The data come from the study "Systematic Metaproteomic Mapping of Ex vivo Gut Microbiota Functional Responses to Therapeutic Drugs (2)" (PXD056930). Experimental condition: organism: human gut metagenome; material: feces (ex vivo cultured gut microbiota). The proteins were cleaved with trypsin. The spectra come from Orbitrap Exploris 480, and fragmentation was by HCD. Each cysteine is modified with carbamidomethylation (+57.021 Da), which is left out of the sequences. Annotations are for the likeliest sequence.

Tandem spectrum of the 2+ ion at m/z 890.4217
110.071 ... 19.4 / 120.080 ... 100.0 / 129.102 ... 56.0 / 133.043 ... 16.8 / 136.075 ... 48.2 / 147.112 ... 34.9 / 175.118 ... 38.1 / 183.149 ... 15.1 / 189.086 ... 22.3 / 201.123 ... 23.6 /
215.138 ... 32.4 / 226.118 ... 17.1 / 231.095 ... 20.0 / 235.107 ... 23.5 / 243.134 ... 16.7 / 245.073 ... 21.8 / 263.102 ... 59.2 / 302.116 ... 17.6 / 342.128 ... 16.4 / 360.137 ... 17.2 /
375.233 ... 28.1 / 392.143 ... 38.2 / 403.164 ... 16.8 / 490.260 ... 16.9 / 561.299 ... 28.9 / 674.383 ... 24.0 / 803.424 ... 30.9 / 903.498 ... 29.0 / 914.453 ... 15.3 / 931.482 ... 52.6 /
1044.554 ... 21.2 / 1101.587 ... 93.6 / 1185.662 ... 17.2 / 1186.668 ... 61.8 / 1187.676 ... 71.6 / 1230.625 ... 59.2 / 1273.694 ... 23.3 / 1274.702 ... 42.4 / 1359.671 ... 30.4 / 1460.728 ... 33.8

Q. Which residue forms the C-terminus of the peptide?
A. Arginine (R).

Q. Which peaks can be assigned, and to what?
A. 175.118 -> y1 +R, 375.233 -> y3 +SI, 490.260 -> y4 +D, 561.299 -> y5 +A, 674.383 -> y6 +L, 803.424 -> y7 +E, 931.482 -> y8 +Q, 1044.554 -> y9 +L, 1101.587 -> y10 +G, 1230.625 -> y11 +E, 1359.671 -> y12 +E, 1460.728 -> y13 +T, 189.086 -> b2 +ST, 914.453 -> y8-NH3, 302.116 -> b3-H2O, 403.164 -> b4-H2O, 342.128 -> int. TEE-H2O, 360.137 -> int. TEE

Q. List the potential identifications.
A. STMTEEGLQELADSIR, 0.99

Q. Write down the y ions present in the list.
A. y1, y3, y4, y5, y6, y7, y8, y9, y10, y11, y12 and y13.